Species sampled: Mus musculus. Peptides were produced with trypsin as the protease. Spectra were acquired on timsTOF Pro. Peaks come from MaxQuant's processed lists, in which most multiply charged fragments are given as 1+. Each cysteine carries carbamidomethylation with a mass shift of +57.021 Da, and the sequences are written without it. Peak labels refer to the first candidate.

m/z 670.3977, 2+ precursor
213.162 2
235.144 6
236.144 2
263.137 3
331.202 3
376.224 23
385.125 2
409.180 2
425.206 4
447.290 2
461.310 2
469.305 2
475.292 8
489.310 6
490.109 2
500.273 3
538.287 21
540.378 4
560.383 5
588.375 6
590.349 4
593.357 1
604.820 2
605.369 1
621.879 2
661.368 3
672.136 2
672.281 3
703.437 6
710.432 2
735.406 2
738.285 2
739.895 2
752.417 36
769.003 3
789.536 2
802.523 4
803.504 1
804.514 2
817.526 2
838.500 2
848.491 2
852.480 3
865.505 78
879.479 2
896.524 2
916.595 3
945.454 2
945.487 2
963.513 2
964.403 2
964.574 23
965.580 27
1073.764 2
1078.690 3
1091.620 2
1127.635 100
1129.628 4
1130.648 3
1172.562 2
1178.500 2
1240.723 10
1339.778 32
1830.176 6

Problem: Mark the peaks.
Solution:
y3 425.206
y4 538.287
y5 752.417
y6 865.505
y7 964.574
y8 1127.635
y9 1240.723
b2 213.162
b3 376.224
b4 475.292
b5 588.375
y5-NH3 735.406
y6-NH3 848.491
a5 560.383
internal YV-CO 235.144
internal YV 263.137
internal LYVL 489.310
internal VLK(+86.04)L 540.378
internal YV-CO isotope 236.144
y7 isotope 965.580

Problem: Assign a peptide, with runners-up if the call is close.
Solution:
* VLYVLK(+86.04)LYDK | 90%

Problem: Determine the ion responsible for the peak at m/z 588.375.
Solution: Assignment for m/z 588.375: b5, i.e. the first 5 residues (VLYVL), charge 1+.